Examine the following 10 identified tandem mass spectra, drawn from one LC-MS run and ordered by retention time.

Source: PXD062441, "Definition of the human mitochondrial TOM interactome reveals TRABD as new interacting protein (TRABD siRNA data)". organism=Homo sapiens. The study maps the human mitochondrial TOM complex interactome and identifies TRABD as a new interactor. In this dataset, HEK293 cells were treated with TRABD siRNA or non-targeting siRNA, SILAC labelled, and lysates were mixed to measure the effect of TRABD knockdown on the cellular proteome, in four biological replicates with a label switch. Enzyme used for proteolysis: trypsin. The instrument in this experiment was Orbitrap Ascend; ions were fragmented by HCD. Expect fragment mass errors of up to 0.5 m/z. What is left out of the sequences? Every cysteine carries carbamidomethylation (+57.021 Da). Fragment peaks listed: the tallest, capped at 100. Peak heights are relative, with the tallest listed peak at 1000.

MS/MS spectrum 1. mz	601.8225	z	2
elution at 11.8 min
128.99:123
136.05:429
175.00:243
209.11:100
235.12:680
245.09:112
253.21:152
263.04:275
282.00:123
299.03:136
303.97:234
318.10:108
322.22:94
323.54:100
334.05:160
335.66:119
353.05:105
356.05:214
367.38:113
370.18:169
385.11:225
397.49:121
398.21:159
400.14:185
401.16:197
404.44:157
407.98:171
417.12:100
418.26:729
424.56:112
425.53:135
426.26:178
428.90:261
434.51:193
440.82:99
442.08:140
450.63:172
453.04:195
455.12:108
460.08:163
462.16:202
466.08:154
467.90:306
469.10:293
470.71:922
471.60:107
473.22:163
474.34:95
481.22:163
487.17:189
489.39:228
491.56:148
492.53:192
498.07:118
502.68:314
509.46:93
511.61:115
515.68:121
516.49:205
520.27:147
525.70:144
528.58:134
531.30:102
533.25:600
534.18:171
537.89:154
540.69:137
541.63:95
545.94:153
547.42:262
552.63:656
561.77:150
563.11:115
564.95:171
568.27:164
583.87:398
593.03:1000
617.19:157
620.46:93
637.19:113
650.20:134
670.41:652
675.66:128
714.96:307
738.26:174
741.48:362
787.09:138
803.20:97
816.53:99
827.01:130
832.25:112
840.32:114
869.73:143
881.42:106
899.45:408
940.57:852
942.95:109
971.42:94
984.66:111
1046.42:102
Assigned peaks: y2 282.00; y3 418.26; y5 670.41; y6 741.48; y8 940.57; y8^2+ 470.71; b2 263.04; b3 334.05; b4 462.16; b2-H2O 245.09; a2 235.12; y4 or b5 533.25; precursor-H2O^2+ 593.03
Putative IDs:
1. YVAQAHDK[Label:13C(6)15N(2)]PR[Label:13C(6)15N(4)] (confidence 0.99)
PTMs: a heavy SILAC label on K8 and a heavy SILAC label on R10
Cleavages seen: 6 of 9
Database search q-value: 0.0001
From protein: Heat shock protein 75 kDa, mitochondrial (TRAP1, Q12931)

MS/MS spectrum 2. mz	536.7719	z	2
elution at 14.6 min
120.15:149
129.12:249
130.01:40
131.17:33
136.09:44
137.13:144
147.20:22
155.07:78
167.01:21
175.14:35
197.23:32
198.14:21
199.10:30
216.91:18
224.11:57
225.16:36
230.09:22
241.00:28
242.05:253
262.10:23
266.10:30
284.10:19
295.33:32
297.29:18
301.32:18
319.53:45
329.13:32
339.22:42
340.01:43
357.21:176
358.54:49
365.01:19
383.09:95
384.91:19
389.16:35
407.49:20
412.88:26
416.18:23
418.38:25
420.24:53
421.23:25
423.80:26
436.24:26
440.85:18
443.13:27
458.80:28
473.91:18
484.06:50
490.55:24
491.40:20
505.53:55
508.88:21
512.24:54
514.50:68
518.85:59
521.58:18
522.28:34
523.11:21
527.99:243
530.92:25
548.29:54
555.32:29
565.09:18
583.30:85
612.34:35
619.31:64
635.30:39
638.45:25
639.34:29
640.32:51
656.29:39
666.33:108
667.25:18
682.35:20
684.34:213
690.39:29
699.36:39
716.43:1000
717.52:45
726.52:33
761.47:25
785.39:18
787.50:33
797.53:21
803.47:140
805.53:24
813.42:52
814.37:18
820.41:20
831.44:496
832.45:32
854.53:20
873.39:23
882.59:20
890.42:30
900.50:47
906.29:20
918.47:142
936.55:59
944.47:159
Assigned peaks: y1 155.07; y2 242.05; y3 389.16; y6 690.39; b3 383.09; b4 512.24; b5 583.30; b6 684.34; b7 831.44; b8 918.47; y1-H2O 137.13; b6-H2O 666.33; b7-H2O 813.42; b8-H2O 900.50; a7 803.47; precursor-H2O^2+ 527.99; Imm-F 120.15; b7 isotope 832.45
Putative IDs:
1. R[Label:13C(6)15N(4)]TDEATFSK[Label:13C(6)15N(2)] (confidence 0.99)
PTMs: a heavy SILAC label on R1 and a heavy SILAC label on K9
Cleavages seen: 6 of 8
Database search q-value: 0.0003
From protein: Acylglycerol kinase, mitochondrial (AGK, Q53H12)

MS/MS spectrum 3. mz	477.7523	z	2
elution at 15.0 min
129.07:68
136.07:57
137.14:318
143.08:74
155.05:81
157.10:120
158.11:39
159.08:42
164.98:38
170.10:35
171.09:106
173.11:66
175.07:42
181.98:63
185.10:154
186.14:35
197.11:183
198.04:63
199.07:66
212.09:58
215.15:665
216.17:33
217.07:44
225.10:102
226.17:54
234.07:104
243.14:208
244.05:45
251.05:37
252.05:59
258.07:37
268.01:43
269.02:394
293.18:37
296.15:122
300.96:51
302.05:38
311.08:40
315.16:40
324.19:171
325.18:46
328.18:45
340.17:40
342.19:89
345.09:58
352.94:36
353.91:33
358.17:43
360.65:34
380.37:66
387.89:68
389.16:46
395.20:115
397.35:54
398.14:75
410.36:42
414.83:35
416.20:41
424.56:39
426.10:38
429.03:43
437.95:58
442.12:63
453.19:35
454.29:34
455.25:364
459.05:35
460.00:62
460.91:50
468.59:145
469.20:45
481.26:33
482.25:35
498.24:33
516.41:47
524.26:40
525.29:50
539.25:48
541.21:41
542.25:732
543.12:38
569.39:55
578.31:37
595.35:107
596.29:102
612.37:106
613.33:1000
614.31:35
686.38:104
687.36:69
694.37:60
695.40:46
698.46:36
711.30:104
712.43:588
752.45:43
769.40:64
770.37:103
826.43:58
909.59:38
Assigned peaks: y1 155.05; y2 269.02; y3 398.14; y4 455.25; y5 542.25; y6 613.33; y7 712.43; b2 243.14; b3 342.19; b7 686.38; y1-H2O 137.14; y5-H2O 524.26; y5-NH3 525.29; y6-H2O 595.35; y7-H2O 694.37; b2-H2O 225.10; b3-H2O 324.19; b4-H2O 395.20; b5-H2O 482.25; b6-H2O 539.25; a2 215.15; precursor-H2O^2+ 468.59; y5 isotope 543.12; y6 isotope 614.31
Putative IDs:
1. ELVASGENK[Label:13C(6)15N(2)] (confidence 0.99)
PTMs: a heavy SILAC label on K9
Cleavages seen: 7 of 8
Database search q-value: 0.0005
From protein: Glutaminase kidney isoform, mitochondrial (GLS, O94925)

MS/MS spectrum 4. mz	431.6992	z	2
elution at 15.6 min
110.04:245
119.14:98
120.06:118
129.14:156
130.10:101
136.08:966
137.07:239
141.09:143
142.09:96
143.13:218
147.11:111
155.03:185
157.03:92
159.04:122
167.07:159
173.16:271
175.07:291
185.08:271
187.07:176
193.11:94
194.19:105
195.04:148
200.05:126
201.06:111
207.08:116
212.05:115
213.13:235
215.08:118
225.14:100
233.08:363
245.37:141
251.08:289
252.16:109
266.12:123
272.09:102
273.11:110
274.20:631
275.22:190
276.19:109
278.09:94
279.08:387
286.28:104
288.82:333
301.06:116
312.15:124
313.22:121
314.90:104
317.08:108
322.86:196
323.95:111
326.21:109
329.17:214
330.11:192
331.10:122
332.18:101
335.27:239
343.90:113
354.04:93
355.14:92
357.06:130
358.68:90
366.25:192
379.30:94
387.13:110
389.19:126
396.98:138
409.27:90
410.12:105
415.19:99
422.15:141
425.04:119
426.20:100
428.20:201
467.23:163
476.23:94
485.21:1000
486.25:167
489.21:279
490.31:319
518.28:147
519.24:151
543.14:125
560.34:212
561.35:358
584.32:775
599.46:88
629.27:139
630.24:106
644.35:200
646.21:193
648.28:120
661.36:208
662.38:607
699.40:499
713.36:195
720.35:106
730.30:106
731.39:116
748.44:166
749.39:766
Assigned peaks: y1 185.08; y4 428.20; y5 485.21; y6 584.32; y7 699.40; b2 279.08; y1-H2O 167.07; a2 251.08; y5 isotope 486.25
Putative IDs:
1. YDVGGGER[Label:13C(6)15N(4)] (confidence 0.99)
PTMs: a heavy SILAC label on R8
Cleavages seen: 5 of 7
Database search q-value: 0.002
From protein: Tyrosine-protein phosphatase non-receptor type 11 (PTPN11, Q06124)

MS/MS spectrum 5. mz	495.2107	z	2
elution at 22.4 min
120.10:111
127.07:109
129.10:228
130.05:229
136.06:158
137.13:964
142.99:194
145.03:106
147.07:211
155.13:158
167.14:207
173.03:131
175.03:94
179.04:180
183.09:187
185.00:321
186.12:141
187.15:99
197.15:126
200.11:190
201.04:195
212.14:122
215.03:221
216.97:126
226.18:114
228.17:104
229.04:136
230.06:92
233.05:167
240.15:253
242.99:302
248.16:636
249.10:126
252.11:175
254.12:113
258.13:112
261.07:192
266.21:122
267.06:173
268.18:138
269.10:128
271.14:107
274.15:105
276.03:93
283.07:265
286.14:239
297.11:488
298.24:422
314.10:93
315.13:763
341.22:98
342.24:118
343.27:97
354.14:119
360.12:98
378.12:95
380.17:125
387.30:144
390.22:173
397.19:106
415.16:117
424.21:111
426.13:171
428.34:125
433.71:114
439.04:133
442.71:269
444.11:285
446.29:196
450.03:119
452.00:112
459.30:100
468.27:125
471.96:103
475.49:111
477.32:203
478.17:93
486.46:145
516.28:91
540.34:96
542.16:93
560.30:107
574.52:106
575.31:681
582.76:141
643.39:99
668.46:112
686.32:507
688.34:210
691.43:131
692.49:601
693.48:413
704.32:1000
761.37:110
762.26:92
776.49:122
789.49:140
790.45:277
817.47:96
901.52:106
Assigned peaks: y1 179.04; y2 315.13; y3 444.11; y4 575.31; y5 704.32; y6 817.47; b2 173.03; b3 286.14; b4 415.16; y2-H2O 297.11; b2-H2O 155.13; b4-H2O 397.19; a2 145.03; a3 258.13; precursor-H2O^2+ 486.46
Putative IDs:
1. DGLEMEK[Label:13C(6)15N(2)]C (confidence 0.99)
PTMs: a heavy SILAC label on K7
Cleavages seen: 6 of 7
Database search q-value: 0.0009
From protein: Translationally-controlled tumor protein (TPT1, P13693)

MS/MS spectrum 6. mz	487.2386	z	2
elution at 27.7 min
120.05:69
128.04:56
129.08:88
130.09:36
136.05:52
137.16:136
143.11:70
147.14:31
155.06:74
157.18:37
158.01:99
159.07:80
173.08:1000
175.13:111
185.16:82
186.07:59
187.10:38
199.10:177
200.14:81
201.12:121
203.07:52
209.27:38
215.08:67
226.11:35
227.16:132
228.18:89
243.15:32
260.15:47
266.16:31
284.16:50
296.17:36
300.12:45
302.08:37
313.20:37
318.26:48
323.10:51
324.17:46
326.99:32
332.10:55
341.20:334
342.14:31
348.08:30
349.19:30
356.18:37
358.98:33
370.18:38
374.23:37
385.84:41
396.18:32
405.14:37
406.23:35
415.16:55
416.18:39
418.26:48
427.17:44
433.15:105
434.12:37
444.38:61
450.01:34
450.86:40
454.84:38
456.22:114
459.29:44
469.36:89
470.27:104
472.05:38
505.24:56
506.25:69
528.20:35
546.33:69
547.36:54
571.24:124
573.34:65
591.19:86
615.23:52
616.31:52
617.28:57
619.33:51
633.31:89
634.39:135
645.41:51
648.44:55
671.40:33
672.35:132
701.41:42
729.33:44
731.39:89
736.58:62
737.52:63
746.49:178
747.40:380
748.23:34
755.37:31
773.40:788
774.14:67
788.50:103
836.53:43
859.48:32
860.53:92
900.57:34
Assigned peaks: y1 155.06; y2 341.20; y3 456.22; y4 571.24; y5 672.35; y6 773.40; b2 201.12; b3 302.08; b6 633.31; y1-H2O 137.16; y6-H2O 755.37; b3-H2O 284.16; b6-H2O 615.23; a2 173.08; Imm-W 159.07
Putative IDs:
1. SITTDDWK[Label:13C(6)15N(2)] (confidence 0.99)
PTMs: a heavy SILAC label on K8
Cleavages seen: 6 of 7
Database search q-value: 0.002
From protein: Leukotriene A-4 hydrolase (LTA4H, P09960)

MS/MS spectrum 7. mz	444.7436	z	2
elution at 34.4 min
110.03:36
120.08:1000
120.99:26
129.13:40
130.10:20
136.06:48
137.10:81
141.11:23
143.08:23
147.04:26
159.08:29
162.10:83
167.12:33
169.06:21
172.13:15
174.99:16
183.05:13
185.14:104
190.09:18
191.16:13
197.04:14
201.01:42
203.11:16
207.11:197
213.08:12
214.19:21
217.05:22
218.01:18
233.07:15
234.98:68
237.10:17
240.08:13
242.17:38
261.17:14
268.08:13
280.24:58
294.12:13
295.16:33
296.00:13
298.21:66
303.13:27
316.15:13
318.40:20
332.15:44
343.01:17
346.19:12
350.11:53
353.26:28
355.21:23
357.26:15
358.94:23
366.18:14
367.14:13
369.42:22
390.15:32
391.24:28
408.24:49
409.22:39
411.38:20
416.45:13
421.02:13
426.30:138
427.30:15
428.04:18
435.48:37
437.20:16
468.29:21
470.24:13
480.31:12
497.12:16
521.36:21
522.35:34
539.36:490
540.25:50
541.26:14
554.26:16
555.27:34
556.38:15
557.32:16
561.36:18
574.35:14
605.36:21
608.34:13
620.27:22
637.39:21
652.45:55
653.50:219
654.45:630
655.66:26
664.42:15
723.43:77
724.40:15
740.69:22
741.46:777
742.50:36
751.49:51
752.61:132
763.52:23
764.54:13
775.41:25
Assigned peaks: y1 185.14; y2 298.21; y3 426.30; y4 539.36; y5 654.45; y6 741.46; b3 350.11; y1-H2O 167.12; y2-H2O 280.24; y3-H2O 408.24; y4-H2O 521.36; y4-NH3 522.35; y5-NH3 637.39; y6-H2O 723.43; b2-H2O 217.05; b3-H2O 332.15; a2 207.11; y3 isotope 427.30; y4 isotope 540.25; y6 isotope 742.50
Putative IDs:
1. FSDIQIR[Label:13C(6)15N(4)] (confidence 0.99)
PTMs: a heavy SILAC label on R7
Cleavages seen: 6 of 6
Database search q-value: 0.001
From protein: C-1-tetrahydrofolate synthase, cytoplasmic (MTHFD1, P11586)

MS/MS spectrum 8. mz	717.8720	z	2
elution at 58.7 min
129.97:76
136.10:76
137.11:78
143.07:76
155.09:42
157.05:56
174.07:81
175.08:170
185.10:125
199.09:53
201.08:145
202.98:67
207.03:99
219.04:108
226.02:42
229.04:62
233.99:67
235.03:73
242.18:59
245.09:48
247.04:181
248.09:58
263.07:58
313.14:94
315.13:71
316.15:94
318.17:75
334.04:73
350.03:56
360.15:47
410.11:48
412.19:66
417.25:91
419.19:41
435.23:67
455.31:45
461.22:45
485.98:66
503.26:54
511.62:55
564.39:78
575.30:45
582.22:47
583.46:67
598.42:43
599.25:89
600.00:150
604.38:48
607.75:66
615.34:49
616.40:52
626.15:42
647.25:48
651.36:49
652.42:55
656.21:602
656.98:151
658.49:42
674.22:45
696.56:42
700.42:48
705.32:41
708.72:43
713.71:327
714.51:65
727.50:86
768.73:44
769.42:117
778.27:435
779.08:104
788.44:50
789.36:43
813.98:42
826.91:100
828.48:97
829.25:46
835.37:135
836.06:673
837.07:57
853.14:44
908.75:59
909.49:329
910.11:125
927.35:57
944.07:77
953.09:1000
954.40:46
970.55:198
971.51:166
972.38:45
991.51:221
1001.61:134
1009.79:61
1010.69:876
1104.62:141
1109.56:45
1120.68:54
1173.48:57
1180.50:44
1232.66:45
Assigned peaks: y1 155.09; y2 318.17; y3 417.25; y4 564.39; y5 727.50; y6 828.48; y7 991.51; y8 1104.62; y9 1232.66; b2 202.98; y1-H2O 137.11; b2-H2O 185.10; b3-H2O 313.14; b8-NH3 1001.61; a2 175.08; Imm-Y 136.10
Putative IDs:
1. TTQIYTYFVYK[Label:13C(6)15N(2)] (confidence 0.90)
PTMs: a heavy SILAC label on K11
Cleavages seen: 9 of 10
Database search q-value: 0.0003
From protein: Translocation protein SEC63 homolog (SEC63, Q9UGP8)

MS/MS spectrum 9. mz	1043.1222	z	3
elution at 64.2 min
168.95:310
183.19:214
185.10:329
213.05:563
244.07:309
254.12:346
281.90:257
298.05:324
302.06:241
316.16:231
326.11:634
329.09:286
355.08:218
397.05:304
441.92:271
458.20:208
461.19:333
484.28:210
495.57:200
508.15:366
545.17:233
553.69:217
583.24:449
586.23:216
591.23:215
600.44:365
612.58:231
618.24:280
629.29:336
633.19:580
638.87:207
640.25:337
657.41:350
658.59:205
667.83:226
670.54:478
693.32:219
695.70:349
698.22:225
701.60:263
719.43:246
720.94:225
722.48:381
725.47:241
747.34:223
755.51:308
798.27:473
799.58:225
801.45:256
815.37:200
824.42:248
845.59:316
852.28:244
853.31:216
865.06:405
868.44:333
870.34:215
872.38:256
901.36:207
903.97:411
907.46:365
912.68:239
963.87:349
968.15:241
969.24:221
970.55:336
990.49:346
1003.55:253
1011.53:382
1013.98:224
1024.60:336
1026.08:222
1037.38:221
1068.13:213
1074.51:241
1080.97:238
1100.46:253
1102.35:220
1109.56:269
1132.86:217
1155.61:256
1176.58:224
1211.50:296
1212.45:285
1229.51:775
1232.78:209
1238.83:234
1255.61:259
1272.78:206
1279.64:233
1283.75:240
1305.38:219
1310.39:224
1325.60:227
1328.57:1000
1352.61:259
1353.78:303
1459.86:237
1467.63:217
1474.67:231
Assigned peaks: y5 583.24; y6 670.54; y13 1474.67; b2 168.95; b7 640.25; b8 755.51; b11 1100.46; b13 1328.57; y3-NH3 316.16; b12-H2O 1211.50; a3 254.12; y8 or b9 870.34; b12 or b23^2+ 1229.51; precursor-H2O^3+ 1037.38; b12-H2O isotope 1212.45
Putative IDs:
1. APLATGEDDDDEVPDLVENFDEASK[Label:13C(6)15N(2)]NEAN (confidence 0.90)
PTMs: a heavy SILAC label on K25
Cleavages seen: 8 of 28
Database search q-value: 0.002
From protein: Transcription factor BTF3 (BTF3, P20290)

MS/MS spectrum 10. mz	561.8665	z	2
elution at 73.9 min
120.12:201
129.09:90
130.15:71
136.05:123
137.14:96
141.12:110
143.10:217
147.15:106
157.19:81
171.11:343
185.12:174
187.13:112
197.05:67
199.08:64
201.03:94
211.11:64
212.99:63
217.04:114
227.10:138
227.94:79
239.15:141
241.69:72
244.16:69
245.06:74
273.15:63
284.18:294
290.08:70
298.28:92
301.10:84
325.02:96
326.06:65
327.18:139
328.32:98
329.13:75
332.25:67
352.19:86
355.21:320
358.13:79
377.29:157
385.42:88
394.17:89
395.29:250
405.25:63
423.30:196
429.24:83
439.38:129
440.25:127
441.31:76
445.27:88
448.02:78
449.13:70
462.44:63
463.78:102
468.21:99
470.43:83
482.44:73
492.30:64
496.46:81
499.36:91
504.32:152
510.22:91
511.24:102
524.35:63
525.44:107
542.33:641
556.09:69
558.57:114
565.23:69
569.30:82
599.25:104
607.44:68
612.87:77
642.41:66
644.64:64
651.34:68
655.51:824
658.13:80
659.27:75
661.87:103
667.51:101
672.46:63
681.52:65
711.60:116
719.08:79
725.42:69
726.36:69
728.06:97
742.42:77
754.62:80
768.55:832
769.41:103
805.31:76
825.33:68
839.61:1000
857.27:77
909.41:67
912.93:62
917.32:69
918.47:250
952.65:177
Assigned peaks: y1 185.12; y2 298.28; y3 395.29; y4 542.33; y5 655.51; y6 768.55; y7 839.61; y8 952.65; b2 171.11; b3 284.18; b4 355.21; y3-H2O 377.29; y4-H2O 524.35; a2 143.10; a4 327.18; Imm-F 120.12; y6 isotope 769.41
Putative IDs:
1. GLLALLFPLR[Label:13C(6)15N(4)] (confidence 0.99)
PTMs: a heavy SILAC label on R10
Cleavages seen: 8 of 9
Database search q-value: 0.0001
From protein: Myotubularin-related protein 5 (SBF1, O95248)